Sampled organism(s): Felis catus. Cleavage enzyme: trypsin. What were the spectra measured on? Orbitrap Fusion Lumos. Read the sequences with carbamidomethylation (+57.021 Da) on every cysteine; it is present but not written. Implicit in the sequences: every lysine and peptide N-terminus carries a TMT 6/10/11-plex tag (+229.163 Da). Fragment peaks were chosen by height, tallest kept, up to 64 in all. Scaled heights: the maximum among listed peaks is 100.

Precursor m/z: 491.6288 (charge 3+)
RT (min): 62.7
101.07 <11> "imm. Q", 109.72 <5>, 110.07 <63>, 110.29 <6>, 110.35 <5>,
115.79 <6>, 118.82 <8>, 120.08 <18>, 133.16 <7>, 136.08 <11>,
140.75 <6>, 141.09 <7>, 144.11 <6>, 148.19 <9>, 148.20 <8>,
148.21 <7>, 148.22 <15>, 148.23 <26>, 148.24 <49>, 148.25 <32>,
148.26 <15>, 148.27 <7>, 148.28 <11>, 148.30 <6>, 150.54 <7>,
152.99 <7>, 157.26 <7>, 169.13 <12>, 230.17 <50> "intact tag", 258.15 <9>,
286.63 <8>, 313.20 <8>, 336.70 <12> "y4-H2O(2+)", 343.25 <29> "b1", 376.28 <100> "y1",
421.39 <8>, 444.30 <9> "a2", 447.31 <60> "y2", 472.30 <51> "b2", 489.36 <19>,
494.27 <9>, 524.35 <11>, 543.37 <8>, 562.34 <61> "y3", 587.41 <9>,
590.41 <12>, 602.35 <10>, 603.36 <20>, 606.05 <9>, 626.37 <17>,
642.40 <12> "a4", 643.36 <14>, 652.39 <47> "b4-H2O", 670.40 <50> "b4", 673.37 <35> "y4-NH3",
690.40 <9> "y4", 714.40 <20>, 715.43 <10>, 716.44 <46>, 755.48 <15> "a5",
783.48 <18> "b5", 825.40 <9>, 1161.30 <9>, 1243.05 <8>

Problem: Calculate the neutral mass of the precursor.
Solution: The m/z less the proton mass (1.00728), all multiplied by 3, is 1471.865 Da.

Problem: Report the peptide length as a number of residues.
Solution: Peptide length = 9 residues.

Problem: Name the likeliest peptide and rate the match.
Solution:
#1 LEPTLQDAK | 99%

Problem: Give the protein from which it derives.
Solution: D-amino-acid oxidase (DAO, A0ABI8ACL7), residues 366 to 374.

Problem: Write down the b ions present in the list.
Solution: b1, b2, b4 and b5.

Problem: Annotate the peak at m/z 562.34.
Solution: That peak, m/z 562.34, is y3: the last 3 residues (DAK), charge 1+.

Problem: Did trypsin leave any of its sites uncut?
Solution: Zero missed sites.